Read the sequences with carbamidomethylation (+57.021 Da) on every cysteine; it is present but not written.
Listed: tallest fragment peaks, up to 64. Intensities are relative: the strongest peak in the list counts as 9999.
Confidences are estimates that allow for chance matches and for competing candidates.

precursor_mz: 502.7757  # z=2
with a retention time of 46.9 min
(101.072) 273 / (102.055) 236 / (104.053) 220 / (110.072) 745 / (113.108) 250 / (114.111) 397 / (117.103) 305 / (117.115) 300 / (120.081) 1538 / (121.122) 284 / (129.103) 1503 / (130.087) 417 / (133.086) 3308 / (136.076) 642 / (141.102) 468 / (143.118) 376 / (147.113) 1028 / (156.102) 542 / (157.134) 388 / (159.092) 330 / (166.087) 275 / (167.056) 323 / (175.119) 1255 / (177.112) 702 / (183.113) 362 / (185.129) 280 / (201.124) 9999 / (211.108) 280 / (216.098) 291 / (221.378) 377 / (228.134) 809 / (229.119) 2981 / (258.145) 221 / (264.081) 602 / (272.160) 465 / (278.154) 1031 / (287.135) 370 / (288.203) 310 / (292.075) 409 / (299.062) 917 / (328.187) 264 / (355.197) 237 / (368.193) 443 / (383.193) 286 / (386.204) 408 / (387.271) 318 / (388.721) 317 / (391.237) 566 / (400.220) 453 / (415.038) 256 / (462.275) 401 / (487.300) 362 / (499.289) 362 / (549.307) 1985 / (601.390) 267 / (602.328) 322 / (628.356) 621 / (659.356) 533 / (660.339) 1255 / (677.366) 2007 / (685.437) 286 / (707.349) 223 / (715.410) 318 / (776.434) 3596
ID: DIVQSAIMK
Estimated probability: 0.99
Formula: C43H77N11O14S | Calculated monoisotopic mass: 1003.5372 Da | Precursor mass error: -0.4 ppm | Matched intensity: 62% | Protein: NBAS subunit of NRZ tethering complex (NBAS, A2RRP1) | Protein's organism: Homo sapiens | Residues whose order the peaks leave open: D1-I2
Ions assigned: 101.072 -> imm(Q), 104.053 -> imm(M), 129.103 -> y1-H2O, 130.087 -> y1-NH3, 147.113 -> y1, 157.134 -> internal AI-CO, 185.129 -> internal AI, 201.124 -> a2, 211.108 -> b2-H2O, 216.098 -> internal QS, 228.134 -> internal VQ, 229.119 -> b2, 272.160 -> internal SAI, 278.154 -> y2, 287.135 -> internal QSA, 328.187 -> b3, 386.204 -> internal VQSA, 388.721 -> y7(2+), 391.237 -> y3, 400.220 -> internal QSAI, 462.275 -> y4, 549.307 -> y5, 659.356 -> y6-H2O, 660.339 -> y6-NH3, 677.366 -> y6, 776.434 -> y7

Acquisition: The specimen is from Homo sapiens. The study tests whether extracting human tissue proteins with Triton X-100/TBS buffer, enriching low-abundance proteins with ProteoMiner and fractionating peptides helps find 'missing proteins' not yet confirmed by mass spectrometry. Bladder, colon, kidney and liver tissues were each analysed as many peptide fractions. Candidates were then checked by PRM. Conditions of this sample: material: kidney tissue; method: LC-MS/MS, Q Exactive HF. Digestion: trypsin. Frag. method: HCD.